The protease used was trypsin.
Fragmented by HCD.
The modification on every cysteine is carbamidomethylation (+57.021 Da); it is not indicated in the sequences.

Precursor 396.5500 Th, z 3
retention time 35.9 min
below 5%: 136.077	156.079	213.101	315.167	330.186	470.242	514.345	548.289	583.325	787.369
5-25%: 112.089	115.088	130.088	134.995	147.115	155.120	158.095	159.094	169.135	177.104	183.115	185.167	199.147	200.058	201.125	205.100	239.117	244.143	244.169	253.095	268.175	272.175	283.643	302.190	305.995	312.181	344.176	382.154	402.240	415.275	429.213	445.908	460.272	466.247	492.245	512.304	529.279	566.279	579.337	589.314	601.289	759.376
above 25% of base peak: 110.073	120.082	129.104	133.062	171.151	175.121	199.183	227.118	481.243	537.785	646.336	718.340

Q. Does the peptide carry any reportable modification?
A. None to report.

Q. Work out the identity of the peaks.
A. 112.089 (imm. R-NH3), 158.095 (y1-NH3), 159.094 (imm. W), 175.121 (y1), 199.183 (a2), 344.176 (y2-NH3), 429.213 (y6-NH3(2+)), 470.242 (int(SRPE)), 481.243 (y7(2+)), 492.245 (y3), 537.785 (y8(2+)), 718.340 (y5)

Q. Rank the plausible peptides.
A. LLSRPEMWR 99%

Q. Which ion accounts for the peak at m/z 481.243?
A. m/z 481.243 = y7(2+); the last 7 residues (SRPEMWR), charge 2+.

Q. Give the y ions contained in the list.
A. y1, y3, y5, y7 and y8.

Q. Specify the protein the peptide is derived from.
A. RNA polymerase II-associated protein 1 (RPAP1, Q9BWH6), residues 781 to 789.